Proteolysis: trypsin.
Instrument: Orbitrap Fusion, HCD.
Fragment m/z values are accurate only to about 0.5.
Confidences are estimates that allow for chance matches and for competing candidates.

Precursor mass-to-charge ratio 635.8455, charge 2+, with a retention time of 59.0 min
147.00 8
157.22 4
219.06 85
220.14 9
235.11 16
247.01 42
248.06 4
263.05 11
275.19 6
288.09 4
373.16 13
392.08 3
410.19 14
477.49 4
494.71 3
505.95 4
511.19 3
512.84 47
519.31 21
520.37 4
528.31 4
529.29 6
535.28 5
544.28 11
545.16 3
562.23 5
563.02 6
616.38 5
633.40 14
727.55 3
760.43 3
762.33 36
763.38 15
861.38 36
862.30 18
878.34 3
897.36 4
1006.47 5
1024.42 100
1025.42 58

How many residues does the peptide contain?
Number of residues: 10.

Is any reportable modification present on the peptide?
No, none to report.

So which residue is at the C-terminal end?
Lysine (K).

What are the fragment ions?
y1: 147.00
y2: 275.19
y4: 519.31
y5: 633.40
y6: 762.33
y7: 861.38
y8: 1024.42
y8 2+: 512.84
y9 2+: 562.23
b2: 247.01
b3: 410.19
y5-NH3: 616.38
y8-H2O: 1006.47
b3-H2O: 392.08
a2: 219.06
y4 13C: 520.37
y6 13C: 763.38
y7 13C: 862.30
y8 13C: 1025.42

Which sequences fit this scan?
FVYVENPFKK - confident

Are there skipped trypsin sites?
1 (after K9).